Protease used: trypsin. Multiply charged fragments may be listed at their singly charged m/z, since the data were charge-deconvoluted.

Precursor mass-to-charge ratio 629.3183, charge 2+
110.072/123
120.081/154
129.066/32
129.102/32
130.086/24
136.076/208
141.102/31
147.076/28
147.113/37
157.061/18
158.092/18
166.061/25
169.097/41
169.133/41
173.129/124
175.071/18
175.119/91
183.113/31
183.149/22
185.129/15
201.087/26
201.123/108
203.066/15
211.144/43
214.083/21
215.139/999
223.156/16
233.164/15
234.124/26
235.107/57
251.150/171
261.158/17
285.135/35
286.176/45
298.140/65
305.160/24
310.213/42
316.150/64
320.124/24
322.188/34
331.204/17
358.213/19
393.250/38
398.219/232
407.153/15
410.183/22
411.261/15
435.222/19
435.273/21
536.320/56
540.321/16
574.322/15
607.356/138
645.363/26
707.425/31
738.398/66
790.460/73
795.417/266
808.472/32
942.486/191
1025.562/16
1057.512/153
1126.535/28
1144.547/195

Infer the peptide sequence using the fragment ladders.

The uncharged mass of the precursor at m/z 629.3183 (2+) is 1256.622 Da.

For the y series, read from the C-terminus and start from water plus a proton (19.018):
y1 175.119: +156.101 = R
y2 322.188: +147.069 = F
y3 435.273: +113.085 = L/I
y4 536.320: +101.047 = T
y5 607.356: +71.036 = A
y6 738.398: +131.042 = M
y7 795.417: +57.019 = G
y8 942.486: +147.069 = F
y9 1057.512: +115.026 = D
y10 1144.547: +87.035 = S
Gap from the last y ion to MH+: 113.08 = L/I

b ions: N-terminus first, starting mass one proton (1.007):
b2 201.123: +200.116 = a gap that may be L/I + S, or T + V (this step gives no order)
b3 316.150: +115.027 = D

ISDFGMATLFR matches; calculated mass 1256.622 Da. Note that the steps do not separate L from I.

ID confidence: almost certain
Fragment ions: 120.081 (Imm-F), 158.092 (y1-NH3), 173.129 (a2), 175.071 (int. SD-CO), 175.119 (y1), 183.113 (b2-H2O), 201.123 (b2), 203.066 (int. SD), 215.139 (int. TL), 233.164 (int. LF-CO), 261.158 (int. LF), 286.176 (int. ATL), 298.140 (b3-H2O), 305.160 (y2-NH3), 316.150 (b3), 320.124 (int. DFG), 322.188 (y2), 407.153 (int. SDFG), 435.273 (y3), 536.320 (y4), 607.356 (y5), 738.398 (y6), 795.417 (y7), 942.486 (y8), 1057.512 (y9), 1126.535 (y10-H2O), 1144.547 (y10)